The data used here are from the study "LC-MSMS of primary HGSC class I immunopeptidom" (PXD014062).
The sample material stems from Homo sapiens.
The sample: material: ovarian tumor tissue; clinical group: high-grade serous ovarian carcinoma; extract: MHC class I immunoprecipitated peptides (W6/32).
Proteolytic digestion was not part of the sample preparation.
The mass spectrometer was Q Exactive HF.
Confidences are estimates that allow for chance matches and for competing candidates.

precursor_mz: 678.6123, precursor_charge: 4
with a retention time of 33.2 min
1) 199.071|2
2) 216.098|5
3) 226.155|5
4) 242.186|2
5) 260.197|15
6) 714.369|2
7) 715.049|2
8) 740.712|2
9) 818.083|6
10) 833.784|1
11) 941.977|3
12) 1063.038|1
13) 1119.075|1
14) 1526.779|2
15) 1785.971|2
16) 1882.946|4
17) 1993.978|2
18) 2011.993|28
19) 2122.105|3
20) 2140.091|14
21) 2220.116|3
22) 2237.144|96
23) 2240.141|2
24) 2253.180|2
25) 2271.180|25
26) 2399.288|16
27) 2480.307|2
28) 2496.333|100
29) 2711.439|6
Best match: TNPKEVQEMRNKIREQNLQDIK, probability 0.60
Identified fragments: b2-NH3 at 199.071 | b2 at 216.098 | internal PK at 226.155 | y2-H2O at 242.186 | y2 at 260.197 | b20+++ at 818.083 | y14 at 1785.971 | y18-H2O at 2253.180 | y18 at 2271.180 | y19 at 2399.288 | y20 at 2496.333 | parent at 2711.439